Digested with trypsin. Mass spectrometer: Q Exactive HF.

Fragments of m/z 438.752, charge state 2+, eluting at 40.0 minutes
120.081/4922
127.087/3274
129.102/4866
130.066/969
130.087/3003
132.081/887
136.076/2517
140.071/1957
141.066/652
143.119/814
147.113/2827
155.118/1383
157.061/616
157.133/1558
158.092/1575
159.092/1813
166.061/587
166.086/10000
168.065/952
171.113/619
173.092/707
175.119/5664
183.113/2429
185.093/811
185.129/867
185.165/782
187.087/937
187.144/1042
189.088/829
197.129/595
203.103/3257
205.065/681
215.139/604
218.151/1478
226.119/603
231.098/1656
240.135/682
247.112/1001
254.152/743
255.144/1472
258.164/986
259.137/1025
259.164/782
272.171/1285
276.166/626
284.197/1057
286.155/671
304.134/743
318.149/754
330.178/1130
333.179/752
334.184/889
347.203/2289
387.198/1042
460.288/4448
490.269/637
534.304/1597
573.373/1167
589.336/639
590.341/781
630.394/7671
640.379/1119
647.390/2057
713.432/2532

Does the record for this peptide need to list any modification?
Yes, this peptide has oxidation on M2.

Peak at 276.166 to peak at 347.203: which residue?
The distance between the peaks is 71.037, which fits the residue mass of alanine (A), 71.037.

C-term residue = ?
That is arginine (R).

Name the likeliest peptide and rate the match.
VM[+15.9949]GIIATR
Chance of being right: 99%

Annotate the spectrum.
{"158.092": "y1-NH3+", "175.119": "y1+", "183.113": "b2-CH4SO+", "240.135": "b3-CH4SO+", "247.112": "b2+", "259.137": "y2-NH3+", "276.166": "y2+", "284.197": "GII internal", "304.134": "b3+", "318.149": "M[+15.9949]GI internal", "330.178": "y3-NH3+", "347.203": "y3+", "460.288": "y4+", "573.373": "y5+", "630.394": "y6+", "713.432": "y7-CH4SO+"}

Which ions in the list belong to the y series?
y1, y2, y3, y4, y5 and y6.